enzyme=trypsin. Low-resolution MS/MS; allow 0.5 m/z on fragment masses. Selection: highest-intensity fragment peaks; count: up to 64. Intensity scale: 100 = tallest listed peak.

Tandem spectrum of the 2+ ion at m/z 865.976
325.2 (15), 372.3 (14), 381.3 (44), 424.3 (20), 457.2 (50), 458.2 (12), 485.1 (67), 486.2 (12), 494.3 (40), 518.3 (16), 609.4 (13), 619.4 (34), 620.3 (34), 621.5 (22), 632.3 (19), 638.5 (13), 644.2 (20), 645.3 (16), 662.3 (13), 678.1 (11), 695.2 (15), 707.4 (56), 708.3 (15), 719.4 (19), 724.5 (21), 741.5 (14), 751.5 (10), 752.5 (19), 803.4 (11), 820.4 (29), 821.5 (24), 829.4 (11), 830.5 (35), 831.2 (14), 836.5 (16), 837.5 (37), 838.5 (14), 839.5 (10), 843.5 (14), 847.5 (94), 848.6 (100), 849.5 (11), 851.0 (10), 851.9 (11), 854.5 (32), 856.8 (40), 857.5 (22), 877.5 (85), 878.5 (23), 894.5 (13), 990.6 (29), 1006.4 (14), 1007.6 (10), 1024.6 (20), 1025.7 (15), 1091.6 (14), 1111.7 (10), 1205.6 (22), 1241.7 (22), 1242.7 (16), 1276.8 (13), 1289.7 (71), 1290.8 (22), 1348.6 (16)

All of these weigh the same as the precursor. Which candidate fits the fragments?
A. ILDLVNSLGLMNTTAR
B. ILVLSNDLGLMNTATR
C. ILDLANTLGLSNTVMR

C, ILDLANTLGLSNTVMR.

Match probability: 0.99
Peak labels: y5+ (620.3) | y6+ (707.4) | y7+ (820.4) | y8+ (877.5) | y9+ (990.6) | y10+ (1091.6) | y11+ (1205.6) | y12+ (1276.8) | b7+ (741.5) | b8+ (854.5) | b10+ (1024.6) | b11+ (1111.7) | y7-NH3+ (803.4) | b7-NH3+ (724.5) | b8-H2O+ (836.5) | b9-NH3+ (894.5) | parent-H2O++ (856.8) | y6+ isotope (708.3) | y8+ isotope (878.5) | b10+ isotope (1025.7)